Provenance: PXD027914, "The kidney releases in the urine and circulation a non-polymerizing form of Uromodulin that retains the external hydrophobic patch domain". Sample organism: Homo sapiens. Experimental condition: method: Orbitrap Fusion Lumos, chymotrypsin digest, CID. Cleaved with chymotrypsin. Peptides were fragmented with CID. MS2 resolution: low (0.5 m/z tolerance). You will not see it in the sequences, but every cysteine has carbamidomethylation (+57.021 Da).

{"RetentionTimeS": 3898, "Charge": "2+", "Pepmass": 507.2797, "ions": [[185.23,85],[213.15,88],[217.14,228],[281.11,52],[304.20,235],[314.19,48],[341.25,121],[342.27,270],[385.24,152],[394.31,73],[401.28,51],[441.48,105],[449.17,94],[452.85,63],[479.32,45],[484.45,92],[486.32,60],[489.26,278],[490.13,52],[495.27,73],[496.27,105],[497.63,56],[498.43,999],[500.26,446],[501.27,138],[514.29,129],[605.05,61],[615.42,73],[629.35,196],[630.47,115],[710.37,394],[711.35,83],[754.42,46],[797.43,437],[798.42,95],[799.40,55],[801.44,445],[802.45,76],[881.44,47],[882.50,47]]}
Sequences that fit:
  TLGIEPVSPT 0.99
Mods: none
Chemical formula: C45H76N10O16
Calculated monoisotopic mass: 1012.5441 Da
Share of listed intensity explained: 59%
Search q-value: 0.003
Protein match: Vasorin (VASN, Q6EMK4)
Taxon: Homo sapiens
Annotation:
m/z 498.43: precursor-H2O++
m/z 500.26: y5
m/z 797.43: b8
m/z 710.37: b7
m/z 304.20: y3
m/z 217.14: y2
m/z 629.35: y6
m/z 385.24: b4
m/z 501.27: y5 M+1
m/z 514.29: b5
m/z 496.27: b5-H2O
m/z 798.42: b8 M+1
m/z 711.35: b7 M+1
m/z 486.32: a5